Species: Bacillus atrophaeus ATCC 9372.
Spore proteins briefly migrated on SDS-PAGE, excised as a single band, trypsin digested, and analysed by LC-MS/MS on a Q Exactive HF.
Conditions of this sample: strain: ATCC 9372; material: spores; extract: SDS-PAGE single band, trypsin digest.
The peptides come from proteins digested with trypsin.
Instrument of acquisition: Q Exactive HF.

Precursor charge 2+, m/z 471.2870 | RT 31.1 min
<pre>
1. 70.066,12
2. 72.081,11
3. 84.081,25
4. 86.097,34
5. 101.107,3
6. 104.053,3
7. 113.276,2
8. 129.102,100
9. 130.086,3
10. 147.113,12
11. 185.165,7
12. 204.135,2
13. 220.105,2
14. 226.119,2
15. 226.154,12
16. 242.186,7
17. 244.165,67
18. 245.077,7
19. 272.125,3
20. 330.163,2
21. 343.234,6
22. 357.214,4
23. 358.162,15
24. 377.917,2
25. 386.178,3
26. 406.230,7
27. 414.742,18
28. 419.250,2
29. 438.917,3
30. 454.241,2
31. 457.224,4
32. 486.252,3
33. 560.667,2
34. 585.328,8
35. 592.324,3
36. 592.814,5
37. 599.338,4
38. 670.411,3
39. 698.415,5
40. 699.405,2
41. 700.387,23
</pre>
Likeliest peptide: LKDEIVPK
Confidence in the match: leaning, 75%
Next best: IKDELVPK (doubtful, 25%)
These differ only by I and L, which have the same mass.
Observed mass: 940.559 Da
Marked peaks (first sequence): 147.11 y(1)+ +K, 244.17 y(2)+ +P, 343.23 y(3)+ +V, 700.39 y(6)+ +DEI, 414.74 y(7)++ +K, 242.19 b(2)+ +LK, 357.21 b(3)+ +D, 486.25 b(4)+ +E, 599.34 b(5)+ +I, 129.10 y(1)-H2O+, 130.09 y(1)-NH3+, 226.15 y(2)-H2O+, 406.23 y(7)-NH3++, 245.08 int(DE), 358.16 int(DEI), 70.07 imm(P), 72.08 imm(V), 84.08 imm(K-NH3), 86.10 imm(L/I), 101.11 imm(K)